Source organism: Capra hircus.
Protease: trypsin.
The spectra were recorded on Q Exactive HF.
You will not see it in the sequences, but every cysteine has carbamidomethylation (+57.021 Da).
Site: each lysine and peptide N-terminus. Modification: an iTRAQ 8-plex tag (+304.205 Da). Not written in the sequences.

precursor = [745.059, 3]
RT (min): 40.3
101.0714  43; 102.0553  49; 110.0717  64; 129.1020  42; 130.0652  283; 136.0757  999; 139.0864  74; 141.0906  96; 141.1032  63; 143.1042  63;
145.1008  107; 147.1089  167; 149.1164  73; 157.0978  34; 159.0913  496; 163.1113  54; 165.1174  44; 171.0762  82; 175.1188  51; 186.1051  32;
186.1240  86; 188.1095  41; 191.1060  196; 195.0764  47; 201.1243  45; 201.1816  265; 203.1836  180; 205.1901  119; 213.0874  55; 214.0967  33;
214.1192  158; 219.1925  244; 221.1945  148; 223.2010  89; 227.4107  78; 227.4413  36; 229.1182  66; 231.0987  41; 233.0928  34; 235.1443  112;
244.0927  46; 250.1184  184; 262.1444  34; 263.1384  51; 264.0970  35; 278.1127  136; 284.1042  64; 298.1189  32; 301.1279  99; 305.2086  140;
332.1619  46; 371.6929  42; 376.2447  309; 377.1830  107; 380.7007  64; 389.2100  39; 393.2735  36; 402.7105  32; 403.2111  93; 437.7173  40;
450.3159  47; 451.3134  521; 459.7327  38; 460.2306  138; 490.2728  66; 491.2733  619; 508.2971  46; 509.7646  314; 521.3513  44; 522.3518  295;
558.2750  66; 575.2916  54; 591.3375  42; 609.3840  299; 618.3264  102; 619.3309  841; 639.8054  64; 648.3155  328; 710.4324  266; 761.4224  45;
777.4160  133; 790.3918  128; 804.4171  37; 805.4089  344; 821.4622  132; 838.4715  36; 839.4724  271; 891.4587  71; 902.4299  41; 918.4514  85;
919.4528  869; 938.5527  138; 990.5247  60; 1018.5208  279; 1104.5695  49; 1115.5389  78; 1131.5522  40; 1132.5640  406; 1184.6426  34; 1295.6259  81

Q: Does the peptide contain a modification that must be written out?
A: No modification to report.

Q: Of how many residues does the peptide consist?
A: The peptide is 14 residues long.

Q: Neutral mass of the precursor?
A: Using (m/z − 1.00728) × 3, the mass is 2232.155 Da.

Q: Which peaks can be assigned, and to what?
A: 451.3134 y1 +K, 522.3518 y2 +A, 609.3840 y3 +S, 710.4324 y4 +T, 839.4724 y5 +E, 376.2447 b1 +A, 491.2733 b2 +D, 619.3309 b3 +Q, 805.4089 b4 +W, 919.4528 b5 +N, 1018.5208 b6 +V, 1132.5640 b7 +N, 1295.6259 b8 +Y, 821.4622 y5-H2O, 902.4299 b5-NH3, 1115.5389 b7-NH3, 591.3375 a3, 777.4160 a4, 891.4587 a5, 990.5247 a6, 1104.5695 a7, 186.1240 NV-CO internal, 201.1243 VE-CO internal, 214.1192 NV internal, 229.1182 VE internal, 235.1443 YV-CO internal, 244.0927 DQ internal, 250.1184 NY-CO internal, 263.1384 YV internal, 278.1127 NY internal, 301.1279 WN internal, 101.0714 Imm-Q, 102.0553 Imm-E, 136.0757 Imm-Y, 159.0913 Imm-W, 305.2086 intact tag

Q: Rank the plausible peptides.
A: ADQWNVNYVETSAK
ID confidence: very strong

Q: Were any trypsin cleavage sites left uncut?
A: No site was missed.

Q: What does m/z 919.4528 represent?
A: m/z 919.4528 is due to b5, that is, the first 5 residues (ADQWN), charge 1+.

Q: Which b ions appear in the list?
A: b1, b2, b3, b4, b5, b6, b7 and b8.